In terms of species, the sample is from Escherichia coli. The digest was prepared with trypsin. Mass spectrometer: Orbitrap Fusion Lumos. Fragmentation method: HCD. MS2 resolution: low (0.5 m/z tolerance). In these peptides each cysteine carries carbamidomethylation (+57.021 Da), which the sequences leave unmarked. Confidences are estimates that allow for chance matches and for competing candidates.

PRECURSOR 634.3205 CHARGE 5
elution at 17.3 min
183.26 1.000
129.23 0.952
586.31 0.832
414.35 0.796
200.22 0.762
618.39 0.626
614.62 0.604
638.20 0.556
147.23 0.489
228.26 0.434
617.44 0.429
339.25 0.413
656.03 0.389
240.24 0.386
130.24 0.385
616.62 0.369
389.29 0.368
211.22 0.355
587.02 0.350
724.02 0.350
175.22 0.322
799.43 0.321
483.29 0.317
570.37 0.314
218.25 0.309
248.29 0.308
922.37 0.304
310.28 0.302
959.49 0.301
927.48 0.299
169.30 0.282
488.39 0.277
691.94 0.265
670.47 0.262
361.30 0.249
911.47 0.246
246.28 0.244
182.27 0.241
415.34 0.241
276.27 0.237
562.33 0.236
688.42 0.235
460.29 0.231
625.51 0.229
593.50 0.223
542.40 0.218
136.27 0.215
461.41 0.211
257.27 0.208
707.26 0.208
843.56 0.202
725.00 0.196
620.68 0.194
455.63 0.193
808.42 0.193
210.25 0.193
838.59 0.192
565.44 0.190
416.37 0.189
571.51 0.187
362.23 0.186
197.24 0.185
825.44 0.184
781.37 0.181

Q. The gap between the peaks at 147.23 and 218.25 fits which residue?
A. The spacing of 71.02 matches alanine (A), whose residue mass is 71.04.

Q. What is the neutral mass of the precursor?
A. The calculation (m/z − 1.00728) × 5 returns 3166.566 Da.

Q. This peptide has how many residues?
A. The peptide has 27 residues.

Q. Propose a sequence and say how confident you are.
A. QVQQPVM(ox)DRYQQHGM(ox)APLTQEQKPVAK - 0.99

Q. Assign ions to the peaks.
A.
mz,ion
147.23,y1 +K
218.25,y2 +A
414.35,y4 +PV
542.40,y5 +K
670.47,y6 +Q
799.43,y7 +E
927.48,y8 +Q
228.26,b2 +QV
129.23,y1-H2O
210.25,b2-H2O
211.22,b2-NH3
339.25,b3-NH3
200.22,a2 or y2-H2O
136.27,imm Y
415.34,y4 iso1

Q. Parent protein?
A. Cell division protein FtsZ (ftsZ, P0A9A8), residues 330 to 356.

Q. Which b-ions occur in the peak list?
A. b2.

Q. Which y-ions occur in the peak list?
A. y1, y2, y4, y5, y6, y7 and y8.

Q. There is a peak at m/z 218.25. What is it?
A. Peak at m/z 218.25, assigned y2: the last 2 residues (AK), charge 1+.